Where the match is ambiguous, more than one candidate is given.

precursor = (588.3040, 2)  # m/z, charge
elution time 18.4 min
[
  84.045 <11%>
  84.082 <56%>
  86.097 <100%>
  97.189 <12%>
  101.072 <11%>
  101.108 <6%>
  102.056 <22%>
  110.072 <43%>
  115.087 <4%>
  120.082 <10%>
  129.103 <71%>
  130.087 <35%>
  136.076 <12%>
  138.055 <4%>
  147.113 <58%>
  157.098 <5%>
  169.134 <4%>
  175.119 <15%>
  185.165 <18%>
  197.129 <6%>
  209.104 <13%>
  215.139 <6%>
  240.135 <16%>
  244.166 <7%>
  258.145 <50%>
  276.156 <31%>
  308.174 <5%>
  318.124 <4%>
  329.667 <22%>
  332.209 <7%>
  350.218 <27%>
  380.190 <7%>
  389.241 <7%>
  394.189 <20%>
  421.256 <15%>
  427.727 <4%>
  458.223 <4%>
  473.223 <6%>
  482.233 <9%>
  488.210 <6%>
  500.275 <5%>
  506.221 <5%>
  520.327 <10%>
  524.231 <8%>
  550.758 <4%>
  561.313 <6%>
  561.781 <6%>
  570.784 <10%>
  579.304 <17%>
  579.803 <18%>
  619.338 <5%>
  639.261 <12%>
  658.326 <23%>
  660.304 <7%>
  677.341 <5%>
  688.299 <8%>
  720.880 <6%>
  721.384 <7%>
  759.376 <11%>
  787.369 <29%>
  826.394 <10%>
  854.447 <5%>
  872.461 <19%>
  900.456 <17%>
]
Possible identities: not identified
Neutral mass: 1174.593 Da

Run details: The digest was prepared with trypsin. Run on Q Exactive HF.